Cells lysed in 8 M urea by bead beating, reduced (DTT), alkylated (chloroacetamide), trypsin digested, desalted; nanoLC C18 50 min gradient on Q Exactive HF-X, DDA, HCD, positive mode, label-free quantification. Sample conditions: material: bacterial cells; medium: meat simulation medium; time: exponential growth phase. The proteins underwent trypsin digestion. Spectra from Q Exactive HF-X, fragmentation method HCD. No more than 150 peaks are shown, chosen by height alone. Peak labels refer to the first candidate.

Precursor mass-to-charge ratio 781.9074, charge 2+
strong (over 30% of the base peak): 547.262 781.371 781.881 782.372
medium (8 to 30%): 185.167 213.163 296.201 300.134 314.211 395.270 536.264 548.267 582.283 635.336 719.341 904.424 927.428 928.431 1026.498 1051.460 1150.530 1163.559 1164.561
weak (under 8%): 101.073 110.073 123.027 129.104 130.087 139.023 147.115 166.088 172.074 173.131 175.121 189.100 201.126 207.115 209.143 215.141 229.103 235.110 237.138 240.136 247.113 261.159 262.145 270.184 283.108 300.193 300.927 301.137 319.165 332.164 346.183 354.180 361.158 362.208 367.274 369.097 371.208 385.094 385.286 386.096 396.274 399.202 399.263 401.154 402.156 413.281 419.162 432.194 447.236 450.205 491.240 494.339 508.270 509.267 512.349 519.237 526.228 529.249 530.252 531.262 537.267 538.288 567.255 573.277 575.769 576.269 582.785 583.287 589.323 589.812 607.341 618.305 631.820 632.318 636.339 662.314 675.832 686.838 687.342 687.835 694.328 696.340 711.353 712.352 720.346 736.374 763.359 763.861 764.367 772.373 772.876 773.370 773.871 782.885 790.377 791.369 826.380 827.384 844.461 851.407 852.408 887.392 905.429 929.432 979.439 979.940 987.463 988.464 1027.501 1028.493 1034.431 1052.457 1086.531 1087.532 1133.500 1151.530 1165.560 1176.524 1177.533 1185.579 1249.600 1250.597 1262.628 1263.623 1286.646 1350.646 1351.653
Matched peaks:
imm Q: 101.073
y1-18: 129.104
y1-17: 130.087
y1: 147.115
a2: 185.167
b2: 213.163
y2: 261.159
b3-18: 296.201
int TVV: 300.193
b3: 314.211
int VVM[Oxidation]: 346.183
int VM[Oxidation]N: 361.158
y3: 362.208
a4: 385.286
b4-18: 395.270
b4-18 13C: 396.274
b4: 413.281
int VM[Oxidation]NA: 432.194
int TVVM[Oxidation]: 447.236
b5-18: 494.339
b5: 512.349
y10(2+): 526.228
y11-17(2+): 567.255
y11(2+): 575.769
y11(2+) 13C: 576.269
y6: 662.314
y13(2+): 675.832
y7: 719.341
y7 13C: 720.346
y8-18: 772.373
y8: 790.377
y9-17: 887.392
y9: 904.424
y9 13C: 905.429
y10-64: 987.463
y10-64 13C: 988.464
y10-17: 1034.431
y10: 1051.460
y10 13C: 1052.457
y11-64: 1086.531
y11-64 13C: 1087.532
y11-17: 1133.500
y11: 1150.530
y11 13C: 1151.530
y12: 1249.600
y12 13C: 1250.597
y13-64: 1286.646
y13: 1350.646
y13 13C: 1351.653
Rank 1: VITVVM[Oxidation]NAGDGQTNK [99%]
Molecular formula: C64H111N19O24S | Calculated monoisotopic mass: 1561.7770 Da | Bond coverage: 11 of 14 | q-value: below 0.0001 | From protein: serine-type D-Ala-D-Ala carboxypeptidase (CKN69_02330, A0A2R8A463) | Residues: 281-295